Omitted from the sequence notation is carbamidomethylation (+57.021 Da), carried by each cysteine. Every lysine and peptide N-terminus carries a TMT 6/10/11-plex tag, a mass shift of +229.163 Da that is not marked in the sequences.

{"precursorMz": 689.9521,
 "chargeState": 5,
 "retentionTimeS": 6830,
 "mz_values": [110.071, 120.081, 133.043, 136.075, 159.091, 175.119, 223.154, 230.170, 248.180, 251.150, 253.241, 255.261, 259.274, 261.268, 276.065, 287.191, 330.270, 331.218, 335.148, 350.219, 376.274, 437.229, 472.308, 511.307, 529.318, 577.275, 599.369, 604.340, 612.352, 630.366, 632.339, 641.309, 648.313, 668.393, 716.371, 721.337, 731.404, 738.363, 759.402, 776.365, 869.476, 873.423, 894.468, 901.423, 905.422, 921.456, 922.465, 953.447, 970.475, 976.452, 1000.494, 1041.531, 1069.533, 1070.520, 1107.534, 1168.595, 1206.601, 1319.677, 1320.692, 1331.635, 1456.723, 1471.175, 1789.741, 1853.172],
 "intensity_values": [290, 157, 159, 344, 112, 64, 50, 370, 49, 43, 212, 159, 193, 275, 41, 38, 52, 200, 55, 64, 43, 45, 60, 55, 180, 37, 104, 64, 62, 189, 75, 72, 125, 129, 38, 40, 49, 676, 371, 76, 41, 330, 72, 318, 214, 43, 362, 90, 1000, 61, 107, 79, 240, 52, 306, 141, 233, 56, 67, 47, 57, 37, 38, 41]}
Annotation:
175.119,y_1 +R
335.148,y_2 +C
577.275,y_4 +LE
648.313,y_5 +A
776.365,y_6 +Q
873.423,y_7 +P
970.475,y_8 +P
1107.534,y_9 +H
1206.601,y_10 +V
1319.677,y_11 +L
331.218,b_1 +T
529.318,b_3 +PT
630.366,b_4 +T
905.422,b_6 +CD
976.452,b_7 +A
953.447,y_8-17
511.307,b_3-18
612.352,b_4-18
223.154,int HL-28
251.150,int HL
276.065,int CD
350.219,int HLV
437.229,int WHL
472.308,int NK
632.339,int CNK
110.071,imm H
133.043,imm C(cam)
159.091,imm W
230.170,tag ion
Call: TPTTCDACNKPVWHLVHPPQALECR (0.99)
Mods: only the fixed ones
Mass error: -0.5 ppm
Share of listed intensity explained: 49%
Bond coverage: 15 of 24
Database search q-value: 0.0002
Residues whose order the peaks leave open: P2-T3, C5-D6, C8-H14, L22-E23

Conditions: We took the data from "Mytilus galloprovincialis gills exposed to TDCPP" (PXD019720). The origin of the sample is Mytilus galloprovincialis. Recorded for this sample: run type: fraction series; material: gills; mixed conditions: control, solvent control (acetone) and TDCPP 10 µg/L at 7 and 28 days; extract: high pH reversed-phase peptide fraction; fraction: fraction 7. The proteins underwent trypsin digestion. Run on LTQ Orbitrap Elite.